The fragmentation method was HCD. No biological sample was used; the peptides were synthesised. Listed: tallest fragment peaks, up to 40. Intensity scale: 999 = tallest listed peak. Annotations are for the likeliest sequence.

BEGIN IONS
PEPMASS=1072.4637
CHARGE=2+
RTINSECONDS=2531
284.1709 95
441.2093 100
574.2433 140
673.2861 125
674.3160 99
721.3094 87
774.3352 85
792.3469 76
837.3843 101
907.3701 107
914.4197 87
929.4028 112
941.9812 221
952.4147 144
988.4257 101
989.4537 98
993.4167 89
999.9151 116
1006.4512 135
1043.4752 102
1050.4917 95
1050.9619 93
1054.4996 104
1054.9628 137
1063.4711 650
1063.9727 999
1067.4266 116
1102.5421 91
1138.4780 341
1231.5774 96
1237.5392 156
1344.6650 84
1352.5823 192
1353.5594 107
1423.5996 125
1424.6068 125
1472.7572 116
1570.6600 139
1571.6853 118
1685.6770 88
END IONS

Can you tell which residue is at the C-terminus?
Lysine, written K.

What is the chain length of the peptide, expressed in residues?
20 residues long.

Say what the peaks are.
y2 +HK at 284.1709, y6 at 837.3843, y7 +D at 952.4147, y8 +D at 1067.4266, y9 +A at 1138.4780, y10 +V at 1237.5392, y11 +D at 1352.5823, y12 +A at 1423.5996, y13 +F at 1570.6600, y14 +D at 1685.6770, y16^2 +TA at 929.4028, y18^2 +GA at 993.4167, b7 at 574.2433, b8 +F at 721.3094, b9 +A at 792.3469, b10 +D at 907.3701, b11 +V at 1006.4512, y5-NH3 at 673.2861, b6-H2O at 441.2093, b9-H2O at 774.3352, b11-H2O at 988.4257, prec-H2O^2 at 1063.4711, prec-H2O^2 13C at 1063.9727, y12 13C at 1424.6068

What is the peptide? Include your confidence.
GTGATADFADVADDFENYHK (prob. 99%)

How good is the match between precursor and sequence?
The calculated m/z is 1072.4638, so the error is -0.1 ppm.

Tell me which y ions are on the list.
y2, y6, y7, y8, y9, y10, y11, y12, y13, y14, y16 and y18.